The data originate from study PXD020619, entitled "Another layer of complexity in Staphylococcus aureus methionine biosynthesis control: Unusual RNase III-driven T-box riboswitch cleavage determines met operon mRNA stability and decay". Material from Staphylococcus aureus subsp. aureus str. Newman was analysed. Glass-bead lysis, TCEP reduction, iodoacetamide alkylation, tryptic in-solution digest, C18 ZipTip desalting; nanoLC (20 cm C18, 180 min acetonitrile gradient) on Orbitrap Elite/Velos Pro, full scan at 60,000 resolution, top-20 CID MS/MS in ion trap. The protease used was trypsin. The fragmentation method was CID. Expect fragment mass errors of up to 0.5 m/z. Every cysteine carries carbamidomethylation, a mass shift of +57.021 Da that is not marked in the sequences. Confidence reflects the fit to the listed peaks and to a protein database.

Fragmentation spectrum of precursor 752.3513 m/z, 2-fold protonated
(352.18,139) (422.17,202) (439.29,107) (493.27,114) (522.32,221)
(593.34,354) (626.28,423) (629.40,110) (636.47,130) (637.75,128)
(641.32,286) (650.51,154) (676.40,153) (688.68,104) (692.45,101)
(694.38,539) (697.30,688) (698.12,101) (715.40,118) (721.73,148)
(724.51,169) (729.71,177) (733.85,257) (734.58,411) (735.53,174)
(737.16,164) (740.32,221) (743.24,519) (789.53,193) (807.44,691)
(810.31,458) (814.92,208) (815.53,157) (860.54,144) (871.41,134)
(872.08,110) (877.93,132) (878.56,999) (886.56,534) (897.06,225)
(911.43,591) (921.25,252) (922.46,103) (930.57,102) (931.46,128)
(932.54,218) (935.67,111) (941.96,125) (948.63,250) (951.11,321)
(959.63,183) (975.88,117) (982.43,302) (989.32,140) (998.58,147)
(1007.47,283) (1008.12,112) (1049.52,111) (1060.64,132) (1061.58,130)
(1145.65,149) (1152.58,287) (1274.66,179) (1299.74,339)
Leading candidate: TKEYATLAGGCFW
Match probability: 99%
Formula: C69H98N16O20S
Precursor mass error: +1.1 ppm
Explained intensity: 51%
Cleavages seen: 10 of 12
From protein: Peptide methionine sulfoxide reductase MsrA 2 (msrA2, P65445)
Location: 2-14
Interpreted peaks:
(352.18,139)(y2) (422.17,202)(n/a) (439.29,107)(n/a) (493.27,114)(n/a) (522.32,221)(b4)
(593.34,354)(b5) (626.28,423)(y5) (629.40,110)(n/a) (636.47,130)(n/a) (637.75,128)(n/a)
(641.32,286)(n/a) (650.51,154)(b12 2+) (676.40,153)(b6-H2O) (688.68,104)(n/a) (692.45,101)(n/a)
(694.38,539)(b6) (697.30,688)(y6) (698.12,101)(y6 isotope) (715.40,118)(n/a) (721.73,148)(n/a)
(724.51,169)(n/a) (729.71,177)(n/a) (733.85,257)(n/a) (734.58,411)(n/a) (735.53,174)(n/a)
(737.16,164)(n/a) (740.32,221)(n/a) (743.24,519)(precursor-H2O 2+) (789.53,193)(b7-H2O) (807.44,691)(b7)
(810.31,458)(y7) (814.92,208)(n/a) (815.53,157)(n/a) (860.54,144)(b8-H2O) (871.41,134)(n/a)
(872.08,110)(n/a) (877.93,132)(n/a) (878.56,999)(b8) (886.56,534)(n/a) (897.06,225)(n/a)
(911.43,591)(y8) (921.25,252)(n/a) (922.46,103)(n/a) (930.57,102)(n/a) (931.46,128)(n/a)
(932.54,218)(n/a) (935.67,111)(b9) (941.96,125)(n/a) (948.63,250)(n/a) (951.11,321)(n/a)
(959.63,183)(n/a) (975.88,117)(n/a) (982.43,302)(y9) (989.32,140)(n/a) (998.58,147)(n/a)
(1007.47,283)(n/a) (1008.12,112)(n/a) (1049.52,111)(n/a) (1060.64,132)(n/a) (1061.58,130)(n/a)
(1145.65,149)(y10) (1152.58,287)(b11) (1274.66,179)(y11) (1299.74,339)(b12)